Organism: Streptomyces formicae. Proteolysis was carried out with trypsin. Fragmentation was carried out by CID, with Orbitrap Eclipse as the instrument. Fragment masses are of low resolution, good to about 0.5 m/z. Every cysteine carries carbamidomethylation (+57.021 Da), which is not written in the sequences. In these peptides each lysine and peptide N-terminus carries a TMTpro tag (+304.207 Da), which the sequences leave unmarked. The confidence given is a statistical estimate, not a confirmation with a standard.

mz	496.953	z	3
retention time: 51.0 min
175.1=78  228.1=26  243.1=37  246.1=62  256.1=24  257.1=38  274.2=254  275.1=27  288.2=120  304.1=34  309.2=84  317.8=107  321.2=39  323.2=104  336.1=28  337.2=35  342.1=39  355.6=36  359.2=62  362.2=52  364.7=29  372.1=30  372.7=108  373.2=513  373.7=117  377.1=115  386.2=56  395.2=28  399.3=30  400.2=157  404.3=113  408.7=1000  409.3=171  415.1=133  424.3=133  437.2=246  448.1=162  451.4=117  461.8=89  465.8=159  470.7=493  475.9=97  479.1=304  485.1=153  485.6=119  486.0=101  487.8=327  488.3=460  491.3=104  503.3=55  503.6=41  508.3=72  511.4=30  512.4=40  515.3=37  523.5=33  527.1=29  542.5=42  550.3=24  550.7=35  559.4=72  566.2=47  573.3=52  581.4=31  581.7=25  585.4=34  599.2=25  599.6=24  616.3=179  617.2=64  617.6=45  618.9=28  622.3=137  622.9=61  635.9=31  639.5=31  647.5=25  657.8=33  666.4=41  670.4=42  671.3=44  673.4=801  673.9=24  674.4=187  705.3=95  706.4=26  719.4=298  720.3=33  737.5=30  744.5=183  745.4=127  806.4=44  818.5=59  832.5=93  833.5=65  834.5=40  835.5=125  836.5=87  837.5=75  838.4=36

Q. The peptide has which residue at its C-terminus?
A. The residue is arginine (R).

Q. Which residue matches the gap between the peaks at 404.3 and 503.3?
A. With a residue mass of 99.1, valine (V) matches the gap of 99.0.

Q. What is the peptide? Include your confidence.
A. VVNQAGGAEIAR
Estimated probability: 99%

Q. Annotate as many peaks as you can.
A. 175.1 y1; 228.1 y2-H2O; 246.1 y2; 309.2 y6^2 or b3^2; 337.2 y7^2; 359.2 y3; 373.2 y8^2; 404.3 b1; 408.7 b5^2; 465.8 b7^2; 488.3 y4; 503.3 b2; 559.4 y5; 616.3 y6; 617.2 y6 M+1; 622.3 b10^2; 673.4 y7; 744.5 y8

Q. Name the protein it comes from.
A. Tellurium resistance protein TerD (KY5_2444c, A0A291Q782), residues 131 to 142.

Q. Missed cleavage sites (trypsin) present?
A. No missed sites.

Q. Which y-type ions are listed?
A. y1, y2, y3, y4, y5, y6, y7 and y8.

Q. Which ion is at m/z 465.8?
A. You are looking at b7^2 at m/z 465.8, which corresponds to the first 7 residues (VVNQAGG), charge 2+.